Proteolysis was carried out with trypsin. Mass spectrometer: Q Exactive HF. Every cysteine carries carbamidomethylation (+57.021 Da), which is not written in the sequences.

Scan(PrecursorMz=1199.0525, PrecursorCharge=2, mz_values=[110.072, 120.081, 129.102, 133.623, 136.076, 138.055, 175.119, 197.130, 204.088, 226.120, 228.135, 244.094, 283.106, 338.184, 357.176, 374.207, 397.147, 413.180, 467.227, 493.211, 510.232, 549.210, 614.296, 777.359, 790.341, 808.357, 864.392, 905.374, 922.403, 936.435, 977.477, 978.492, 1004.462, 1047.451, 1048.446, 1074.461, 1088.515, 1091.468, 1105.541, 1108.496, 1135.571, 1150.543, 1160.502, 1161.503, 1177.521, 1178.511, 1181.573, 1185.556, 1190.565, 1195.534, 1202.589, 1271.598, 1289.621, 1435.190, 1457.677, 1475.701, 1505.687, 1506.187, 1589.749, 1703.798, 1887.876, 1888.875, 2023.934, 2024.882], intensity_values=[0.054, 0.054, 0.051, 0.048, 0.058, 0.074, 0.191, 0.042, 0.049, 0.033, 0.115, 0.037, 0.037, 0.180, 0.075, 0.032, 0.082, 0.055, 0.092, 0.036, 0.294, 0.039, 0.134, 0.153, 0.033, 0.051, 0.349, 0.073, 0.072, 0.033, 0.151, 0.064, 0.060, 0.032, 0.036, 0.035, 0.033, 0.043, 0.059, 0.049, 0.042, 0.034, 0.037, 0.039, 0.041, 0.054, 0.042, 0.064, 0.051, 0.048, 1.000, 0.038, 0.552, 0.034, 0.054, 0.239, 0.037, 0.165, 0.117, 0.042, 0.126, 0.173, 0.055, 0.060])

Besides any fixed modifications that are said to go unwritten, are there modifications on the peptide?
Yes, record oxidation on H4.

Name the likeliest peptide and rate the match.
LNEH[+15.9949]PSNNWSPQLSYFEYR - high

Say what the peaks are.
- 1202.589: y9
- 1289.621: y10
- 864.392: y6
- 510.232: b4
- 1475.701: y11
- 175.119: y1
- 338.184: y2
- 1888.875: y15 M+1
- 777.359: y5
- 977.477: y7
- 614.296: y4
- 1887.876: y15
- 1589.749: y12
- 228.135: b2
- 467.227: y3
- 397.147: NEH[+15.9949] internal
- 357.176: b3
- 905.374: b8-NH3
- 922.403: b8
- 1185.556: y9-NH3
- 1105.541: y8
- 136.076: imm Y
- 413.180: PSNN internal
- 120.081: imm F
- 110.072: imm H
- 808.357: b7
- 1091.468: b9-NH3
- 1703.798: y13
- 244.094: NE internal
- 283.106: EH[+15.9949] internal
- 493.211: b4-NH3
- 1088.515: y8-NH3
- 226.120: PQ internal

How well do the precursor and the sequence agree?
The error is +3.5 ppm, given a calculated m/z of 1199.0484.

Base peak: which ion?
Ion: y9. m/z: 1202.589. Corresponds to the last 9 residues (PQLSYFEYR), charge 1+.

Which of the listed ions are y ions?
y1, y2, y3, y4, y5, y6, y7, y8, y9, y10, y11, y12, y13 and y15.

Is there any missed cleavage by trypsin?
No site was missed.